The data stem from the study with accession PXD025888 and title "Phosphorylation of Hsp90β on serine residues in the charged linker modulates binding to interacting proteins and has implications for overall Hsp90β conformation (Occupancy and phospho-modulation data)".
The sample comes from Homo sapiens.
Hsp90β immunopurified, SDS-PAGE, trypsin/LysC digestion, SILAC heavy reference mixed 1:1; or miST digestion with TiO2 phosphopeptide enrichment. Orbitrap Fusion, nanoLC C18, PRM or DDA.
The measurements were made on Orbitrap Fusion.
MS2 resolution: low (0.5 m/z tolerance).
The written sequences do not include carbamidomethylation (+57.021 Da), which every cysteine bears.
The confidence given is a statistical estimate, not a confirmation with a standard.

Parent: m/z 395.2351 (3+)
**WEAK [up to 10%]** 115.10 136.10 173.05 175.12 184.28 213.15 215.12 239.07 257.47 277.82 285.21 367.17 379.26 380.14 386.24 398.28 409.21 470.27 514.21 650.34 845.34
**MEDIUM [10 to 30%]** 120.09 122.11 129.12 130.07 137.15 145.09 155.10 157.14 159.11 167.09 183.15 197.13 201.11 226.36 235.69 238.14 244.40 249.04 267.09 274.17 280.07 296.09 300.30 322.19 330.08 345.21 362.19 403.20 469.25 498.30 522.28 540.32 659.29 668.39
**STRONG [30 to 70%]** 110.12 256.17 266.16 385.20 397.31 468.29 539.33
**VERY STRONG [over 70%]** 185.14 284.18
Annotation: 185.14 y1 +R(+10), 284.18 y2 +V, 397.31 y3 +I, 468.29 y4 +A, 539.33 y5 +A, 668.39 y6 +E, 274.17 b2 +K(+8)H, 403.20 b3 +E, 167.09 y1-H2O, 266.16 y2-H2O, 379.26 y3-H2O, 256.17 b2-H2O, 498.30 b4-H2O, 385.20 b3-H2O or b7-H2O 2+, 110.12 H immonium, 398.28 y3 13C, 469.25 y4 13C, 540.32 y5 13C
First choice: K(+8)HEIEAAIVR(+10) (0.99)
Elemental formula: C39[13C]12H88N10[15N]6O15 | Calculated monoisotopic mass: 1182.6840 Da | Protein match: Cullin-3 (CUL3, Q13618) | Precursor neutral mass: 1182.683 Da | Residues whose order the peaks leave open: K1-H2